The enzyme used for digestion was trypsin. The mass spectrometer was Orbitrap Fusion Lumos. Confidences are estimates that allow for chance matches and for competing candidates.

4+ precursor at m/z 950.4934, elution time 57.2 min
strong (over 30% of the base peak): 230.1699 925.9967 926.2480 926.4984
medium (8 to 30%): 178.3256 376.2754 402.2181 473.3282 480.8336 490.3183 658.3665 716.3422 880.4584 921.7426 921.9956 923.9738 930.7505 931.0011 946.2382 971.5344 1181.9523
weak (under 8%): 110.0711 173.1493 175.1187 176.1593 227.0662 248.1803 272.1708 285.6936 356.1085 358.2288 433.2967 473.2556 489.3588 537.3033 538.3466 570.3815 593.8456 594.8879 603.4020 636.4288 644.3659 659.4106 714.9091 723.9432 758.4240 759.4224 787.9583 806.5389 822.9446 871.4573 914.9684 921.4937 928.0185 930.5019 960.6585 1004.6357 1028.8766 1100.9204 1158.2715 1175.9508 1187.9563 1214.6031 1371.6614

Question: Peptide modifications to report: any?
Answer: Yes, this peptide has a TMT 6/10/11-plex tag on the N-terminus, a TMT 6/10/11-plex tag on K7, phosphorylation on S17, a TMT 6/10/11-plex tag on K23 and a TMT 6/10/11-plex tag on K27.

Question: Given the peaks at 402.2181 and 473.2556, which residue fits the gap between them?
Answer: Difference 71.0375, in line with alanine (A) (residue mass 71.0371).

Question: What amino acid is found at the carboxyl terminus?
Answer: Lysine, symbol K.

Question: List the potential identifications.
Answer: [TMT6plex]-GDAAGDK[TMT6plex]LELSEDSPNS[Phospho]EQELDK[TMT6plex]IGGK[TMT6plex] - fairly confident; else [TMT6plex]-GDAAGDK[TMT6plex]LELSEDS[Phospho]PNSEQELDK[TMT6plex]IGGK[TMT6plex] - doubtful

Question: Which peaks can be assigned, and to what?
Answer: 376.2754: y1, 433.2967: y2, 490.3183: y3, 603.4020: y4, 960.6585: y5, 480.8336: y5++, 538.3466: y6++, 594.8879: y7++, 659.4106: y8++, 787.9583: y10++, 871.4573: y11++, 402.2181: b2, 473.2556: b3, 716.3422: b6, 537.3033: b7++, 593.8456: b8++, 658.3665: b9++, 714.9091: b10++, 758.4240: b11++, 822.9446: b12++, 880.4584: b13++, 923.9738: b14++, 928.0185: y13-H3PO4++, 971.5344: y14-H3PO4++, 914.9684: b14-H2O++, 925.9967: p-H3PO4++++, 946.2382: p-NH3++++, 230.1699: whole tag, 926.2480: p-H3PO4++++ iso1, 926.4984: p-H3PO4++++ iso2

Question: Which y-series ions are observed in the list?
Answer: y1, y2, y3, y4, y5, y6, y7, y8, y10 and y11.

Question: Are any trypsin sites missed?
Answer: missed=2; after K7 and K23.

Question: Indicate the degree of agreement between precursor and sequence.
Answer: Against the calculated m/z of 950.4919, the error is +1.6 ppm.